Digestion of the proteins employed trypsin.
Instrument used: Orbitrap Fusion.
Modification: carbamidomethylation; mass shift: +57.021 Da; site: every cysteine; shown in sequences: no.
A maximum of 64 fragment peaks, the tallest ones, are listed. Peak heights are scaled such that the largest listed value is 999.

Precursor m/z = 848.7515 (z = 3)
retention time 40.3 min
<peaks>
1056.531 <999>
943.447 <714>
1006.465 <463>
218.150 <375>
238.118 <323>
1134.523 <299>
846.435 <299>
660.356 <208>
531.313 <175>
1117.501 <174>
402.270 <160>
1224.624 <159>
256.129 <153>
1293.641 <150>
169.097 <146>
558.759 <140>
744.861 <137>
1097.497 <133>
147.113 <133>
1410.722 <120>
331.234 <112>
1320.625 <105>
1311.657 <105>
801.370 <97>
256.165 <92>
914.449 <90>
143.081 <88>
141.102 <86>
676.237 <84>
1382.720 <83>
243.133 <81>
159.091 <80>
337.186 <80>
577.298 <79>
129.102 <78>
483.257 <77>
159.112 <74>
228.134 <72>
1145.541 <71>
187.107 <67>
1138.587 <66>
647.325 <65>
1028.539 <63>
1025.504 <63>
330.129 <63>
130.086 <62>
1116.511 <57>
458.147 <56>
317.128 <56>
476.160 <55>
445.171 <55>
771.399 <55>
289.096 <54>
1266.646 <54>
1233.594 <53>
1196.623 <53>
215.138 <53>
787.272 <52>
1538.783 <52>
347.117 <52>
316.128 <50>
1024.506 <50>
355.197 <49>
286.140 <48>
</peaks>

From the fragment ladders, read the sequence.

Precursor m/z 848.7515 at 3+ works out to 2543.233 Da neutral mass.

y ions, from the C-terminus, starting at water plus a proton (19.018):
y1 147.113: +128.095 = K
y2 218.150: +71.037 = A
y3 331.234: +113.084 = L/I
y4 402.270: +71.036 = A
y5 531.313: +129.043 = E
y6 660.356: +129.043 = E
y7 846.435: +186.079 = W
y8 1006.465: +160.030 = C(+57.02)
y9 1134.523: +128.058 = Q
y10 1233.594: +99.071 = V
y11 1320.625: +87.031 = S
Last y -> MH+ (whole peptide): 1223.61 = a gap, left open

b ions, from the N-terminus, starting at a proton (1.007):
b2 143.081: +142.074 = possibly A + A
b3 256.165: +113.084 = L/I
b? 771.399: +515.234 = a gap, left open
b? 943.447: +172.048 = a gap consistent with D + G
b? 1056.531: +113.084 = L/I
b? 1224.624: +168.093 = a gap consistent with A + P
b? 1311.657: +87.033 = S
b? 1410.722: +99.065 = V
b? 1538.783: +128.061 = Q

Putting the steps together: <142.074>L<515.234><172.048>L<168.093>SVQCWEEALAK. This is not a full sequence. Each L may be isoleucine.

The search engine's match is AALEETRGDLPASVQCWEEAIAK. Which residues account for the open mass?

- AA: calculated 142.074, observed 142.074
- EETR: calculated 515.234, observed 515.234
- GD: calculated 172.048, observed 172.048
- PA: calculated 168.090, observed 168.093
Calculated mass 2543.233 Da; observed 2543.233 Da.

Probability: 99%
Fragment matches: y1 147.113; y2 218.150; y3 331.234; y4 402.270; y5 531.313; y6 660.356; y7 846.435; y8 1006.465; y9 1134.523; y10 1233.594; y11 1320.625; y13 2+ 744.861; b2 143.081; b3 256.165; b7 771.399; b9 943.447; b10 1056.531; b11 2+ 577.298; b12 1224.624; b13 1311.657; b14 1410.722; b15 1538.783; y1-H2O 129.102; y1-NH3 130.086; y9-H2O 1116.511; y9-NH3 1117.501; y9-H2O 2+ 558.759; b13-H2O 1293.641; b13-H2O 2+ 647.325; a10 1028.539; a12 1196.623; a14 1382.720; int PA-CO 141.102; int SV-CO 159.112; int PA 169.097; int SV 187.107; int LE-CO 215.138; int VQ 228.134; int PAS-H2O 238.118; int LE 243.133; int PAS 256.129; int GDL 286.140; int QC 289.096; int WE 316.128; int EEA 330.129; int CW 347.117; int PASV 355.197; int WEE 445.171; int CWE-H2O 458.147; int CWE 476.160; int PASVQ 483.257; imm(W) 159.091